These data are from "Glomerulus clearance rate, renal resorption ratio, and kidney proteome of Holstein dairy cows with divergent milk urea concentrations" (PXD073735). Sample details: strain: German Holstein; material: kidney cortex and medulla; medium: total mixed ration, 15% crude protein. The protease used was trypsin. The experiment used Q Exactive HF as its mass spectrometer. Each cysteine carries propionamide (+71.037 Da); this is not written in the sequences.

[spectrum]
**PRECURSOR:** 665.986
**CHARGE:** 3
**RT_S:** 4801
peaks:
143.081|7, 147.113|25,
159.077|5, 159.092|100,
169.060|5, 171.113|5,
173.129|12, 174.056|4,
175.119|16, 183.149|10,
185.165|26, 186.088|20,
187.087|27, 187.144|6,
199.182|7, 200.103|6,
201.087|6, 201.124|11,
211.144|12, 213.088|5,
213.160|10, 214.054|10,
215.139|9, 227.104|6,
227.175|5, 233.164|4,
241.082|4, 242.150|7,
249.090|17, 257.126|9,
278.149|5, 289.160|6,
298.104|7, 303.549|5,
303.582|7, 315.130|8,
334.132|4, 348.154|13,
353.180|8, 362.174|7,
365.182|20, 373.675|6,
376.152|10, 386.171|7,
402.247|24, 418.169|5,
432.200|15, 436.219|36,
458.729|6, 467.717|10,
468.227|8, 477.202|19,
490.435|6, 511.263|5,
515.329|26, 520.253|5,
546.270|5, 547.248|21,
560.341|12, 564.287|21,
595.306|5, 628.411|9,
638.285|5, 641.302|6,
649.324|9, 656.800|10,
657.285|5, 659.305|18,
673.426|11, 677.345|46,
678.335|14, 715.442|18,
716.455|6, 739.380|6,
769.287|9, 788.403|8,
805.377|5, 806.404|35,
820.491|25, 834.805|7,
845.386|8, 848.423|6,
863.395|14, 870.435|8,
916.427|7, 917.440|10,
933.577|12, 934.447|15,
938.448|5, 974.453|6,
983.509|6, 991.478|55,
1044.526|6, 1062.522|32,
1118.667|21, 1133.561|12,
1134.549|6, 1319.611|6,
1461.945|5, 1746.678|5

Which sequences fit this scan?
TM(ox)LDSLWAAGQELQAW(diox)K [good]

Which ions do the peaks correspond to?
147.11	y1
365.18	y2
436.22	y3
806.40	y6
991.48	y8
1062.52	y9
1133.56	y10
249.09	b2
362.17	b3
477.20	b4
863.40	b7
348.15	y2-NH3
546.27	y4-H2O
547.25	y4-NH3
788.40	y6-H2O
917.44	y7-NH3
458.73	y7-H2O 2+
974.45	y8-NH3
659.31	b6-H2O
845.39	b7-H2O
870.44	b8-CH4SO
916.43	b8-H2O
143.08	int(AA)
173.13	int(SL-CO)
186.09	int(GQ)
200.10	int(QA)
201.12	int(SL)
242.15	int(LQ)
257.13	int(AGQ)
315.13	int(GQE)
376.15	int(M(ox)LD)
418.17	int(QAW(diox))
159.09	W immonium

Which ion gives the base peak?
Assignment for m/z 159.092: W immonium, i.e. the immonium ion of tryptophan.

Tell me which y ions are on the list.
y1, y2, y3, y6, y8, y9 and y10.

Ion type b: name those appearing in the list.
b2, b3, b4 and b7.

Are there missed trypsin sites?
No missed sites.